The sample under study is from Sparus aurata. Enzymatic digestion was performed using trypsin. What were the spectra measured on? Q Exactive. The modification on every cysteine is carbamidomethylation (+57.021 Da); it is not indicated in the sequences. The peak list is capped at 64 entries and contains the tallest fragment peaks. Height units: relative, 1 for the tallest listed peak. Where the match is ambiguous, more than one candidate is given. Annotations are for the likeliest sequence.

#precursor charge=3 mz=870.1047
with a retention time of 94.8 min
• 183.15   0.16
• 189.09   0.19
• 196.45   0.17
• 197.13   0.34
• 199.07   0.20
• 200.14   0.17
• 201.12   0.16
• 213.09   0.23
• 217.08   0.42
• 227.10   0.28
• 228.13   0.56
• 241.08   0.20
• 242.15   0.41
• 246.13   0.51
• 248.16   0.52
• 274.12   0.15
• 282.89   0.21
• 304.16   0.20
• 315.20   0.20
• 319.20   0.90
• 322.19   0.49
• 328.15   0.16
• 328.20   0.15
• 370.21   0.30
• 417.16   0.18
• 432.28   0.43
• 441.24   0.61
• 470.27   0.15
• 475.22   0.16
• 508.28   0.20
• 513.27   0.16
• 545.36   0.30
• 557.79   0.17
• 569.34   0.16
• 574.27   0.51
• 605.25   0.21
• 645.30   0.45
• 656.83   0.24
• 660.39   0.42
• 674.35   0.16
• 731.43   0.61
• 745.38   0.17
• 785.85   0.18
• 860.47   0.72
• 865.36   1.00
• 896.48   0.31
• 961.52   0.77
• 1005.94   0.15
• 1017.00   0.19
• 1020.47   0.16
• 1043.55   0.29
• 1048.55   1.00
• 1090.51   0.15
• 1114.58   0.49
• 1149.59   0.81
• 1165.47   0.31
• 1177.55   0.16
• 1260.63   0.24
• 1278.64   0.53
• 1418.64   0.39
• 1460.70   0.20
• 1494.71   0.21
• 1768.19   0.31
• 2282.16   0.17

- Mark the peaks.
  - 248.16: y2+
- 319.20: y3+
- 432.28: y4+
- 545.36: y5+
- 660.39: y6+
- 731.43: y7+
- 860.47: y8+
- 961.52: y9+
- 1048.55: y10+
- 1149.59: y11+
- 1278.64: y12+
- 1494.71: y14+
- 1020.47: y19++
- 242.15: b3+
- 370.21: b4+
- 441.24: b5+
- 569.34: b6+
- 896.48: b9+
- 1043.55: b10+
- 1114.58: b11+
- 557.79: b11++
- 322.19: y6-NH3++
- 1260.63: y12-H2O+
- 513.27: b10-H2O++
- 656.83: b13-H2O++
- 189.09: internal TS
- 199.07: internal SE-H2O
- 200.14: internal AK
- 217.08: internal SE
- 227.10: internal PE
- 228.13: internal VQ
- 328.15: internal PET
- 328.20: internal QAK
- 417.16: internal ASEE
- 475.22: internal PETF

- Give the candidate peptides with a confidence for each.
  - AAVQAKPETFASEETSTEADLLATK (0.99)

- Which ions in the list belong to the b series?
  b3, b4, b5, b6, b9, b10 and b11.

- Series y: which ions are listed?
  y2, y3, y4, y5, y6, y7, y8, y9, y10, y11, y12, y14 and y19.